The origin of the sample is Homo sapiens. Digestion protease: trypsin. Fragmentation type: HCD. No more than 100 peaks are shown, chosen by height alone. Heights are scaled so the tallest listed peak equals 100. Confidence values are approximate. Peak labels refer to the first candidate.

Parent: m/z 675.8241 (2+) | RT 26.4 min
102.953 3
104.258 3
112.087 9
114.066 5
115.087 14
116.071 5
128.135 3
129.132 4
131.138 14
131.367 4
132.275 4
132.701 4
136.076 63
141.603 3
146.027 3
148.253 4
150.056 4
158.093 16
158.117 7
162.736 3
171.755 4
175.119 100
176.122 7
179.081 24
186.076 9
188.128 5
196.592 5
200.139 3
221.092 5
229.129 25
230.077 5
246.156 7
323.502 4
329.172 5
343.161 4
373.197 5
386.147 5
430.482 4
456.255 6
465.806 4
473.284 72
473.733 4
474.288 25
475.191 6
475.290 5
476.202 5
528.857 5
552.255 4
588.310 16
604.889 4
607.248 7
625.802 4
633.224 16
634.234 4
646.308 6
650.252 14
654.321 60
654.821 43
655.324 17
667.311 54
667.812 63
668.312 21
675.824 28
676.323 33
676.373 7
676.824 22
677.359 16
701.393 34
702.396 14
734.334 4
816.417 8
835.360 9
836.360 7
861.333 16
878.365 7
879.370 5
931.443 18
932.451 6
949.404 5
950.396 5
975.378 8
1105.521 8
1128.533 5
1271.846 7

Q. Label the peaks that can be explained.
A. 175.12 y1 | 246.16 y2 | 473.28 y4 | 588.31 y5 | 701.39 y6 | 816.42 y7 | 931.44 y8 | 650.25 b5 | 878.37 b7 | 158.09 y1-NH3 | 229.13 y2-NH3 | 456.26 y4-NH3 | 633.22 b5-NH3 | 861.33 b7-NH3 | 975.38 b8-NH3 | 179.08 a1 | 667.31 precursor-NH3++ | 675.82 precursor++ | 230.08 int(DN) | 343.16 int(IDN) | 112.09 imm(R-NH3) | 136.08 imm(Y) | 176.12 y1 13C | 474.29 y4 13C | 475.29 y4 13C2 | 634.23 b5-NH3 13C | 667.81 precursor-NH3++ 13C | 668.31 precursor-NH3++ 13C2 | 676.32 precursor++ 13C | 676.82 precursor++ 13C2 | 702.40 y6 13C | 879.37 b7 13C | 932.45 y8 13C

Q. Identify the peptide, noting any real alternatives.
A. (carb)-YGRDDIDNIAR
Confidence in the match: 99%

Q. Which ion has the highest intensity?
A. m/z 175.119 is assigned as y1, that is, the last residue (R), charge 1+.